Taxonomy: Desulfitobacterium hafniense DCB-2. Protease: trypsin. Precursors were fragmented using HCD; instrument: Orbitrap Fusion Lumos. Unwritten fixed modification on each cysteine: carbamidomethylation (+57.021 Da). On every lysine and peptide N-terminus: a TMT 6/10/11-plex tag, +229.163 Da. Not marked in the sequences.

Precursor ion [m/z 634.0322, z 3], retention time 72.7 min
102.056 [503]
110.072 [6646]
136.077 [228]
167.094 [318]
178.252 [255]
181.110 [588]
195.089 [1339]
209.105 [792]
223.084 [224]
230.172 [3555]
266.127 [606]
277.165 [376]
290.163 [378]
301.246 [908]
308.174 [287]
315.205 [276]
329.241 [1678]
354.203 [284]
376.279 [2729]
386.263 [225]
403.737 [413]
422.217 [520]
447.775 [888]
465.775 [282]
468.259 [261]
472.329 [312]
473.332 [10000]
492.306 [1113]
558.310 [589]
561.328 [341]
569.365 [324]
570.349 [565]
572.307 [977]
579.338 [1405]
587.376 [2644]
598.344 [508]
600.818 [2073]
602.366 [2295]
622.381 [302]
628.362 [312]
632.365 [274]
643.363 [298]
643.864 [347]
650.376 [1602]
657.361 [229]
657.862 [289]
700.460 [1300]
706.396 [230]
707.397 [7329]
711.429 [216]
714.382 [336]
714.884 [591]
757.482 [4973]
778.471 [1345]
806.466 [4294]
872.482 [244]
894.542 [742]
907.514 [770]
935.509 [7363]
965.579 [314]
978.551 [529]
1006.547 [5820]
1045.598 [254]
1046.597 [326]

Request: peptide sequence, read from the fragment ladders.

A neutral mass of 1899.075 Da follows from the precursor at m/z 634.0322 with charge 3+.

Take water plus a proton (19.018) as the start and read the y series from the C-terminus:
y1 376.279: +357.261 = K(+229.16)
y2 473.332: +97.053 = P
y3 587.376: +114.044 = N
y4 700.460: +113.084 = L/I
y5 757.482: +57.022 = G
y6 894.542: +137.060 = H
y7 965.579: +71.037 = A
Between the last y ion and the whole peptide (MH+): 934.50 = a gap of unknown composition

b series read N-terminus first; origin at a proton (1.007):
b1 329.241: +328.234 = V with the terminal +229.16
b2 492.306: +163.065 = Y
b3 579.338: +87.032 = S
b4 650.376: +71.038 = A
b5 707.397: +57.021 = G
b6 806.466: +99.069 = V
b7 935.509: +129.043 = E
b8 1006.547: +71.038 = A

Matched peptide: VYSAGVEAHGLNPK. Calculated mass: 1899.062 Da. Note that the steps do not separate L from I.

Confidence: high
Fragment annotation:
immonium E: 102.056
immonium H: 110.072
immonium Y: 136.077
int. HG-CO: 167.094
int. AH-CO: 181.110
int. HG: 195.089
int. AH: 209.105
whole tag: 230.172
int. AHG: 266.127
a1: 301.246
int. HGL: 308.174
b1: 329.241
y1: 376.279
int. HGLN: 422.217
y6++: 447.775
y2: 473.332
b2: 492.306
b3-H2O: 561.328
y3-H2O: 569.365
y3-NH3: 570.349
b9++: 572.307
b3: 579.338
y3: 587.376
b10++: 600.818
a4: 622.381
p-NH3+++: 628.362
b4-H2O: 632.365
b4: 650.376
b11++: 657.361
b11++ isotope: 657.862
y4: 700.460
b5: 707.397
b12++: 714.382
y5: 757.482
a6: 778.471
b6: 806.466
y6: 894.542
a7: 907.514
b7: 935.509
y7: 965.579
a8: 978.551
b8: 1006.547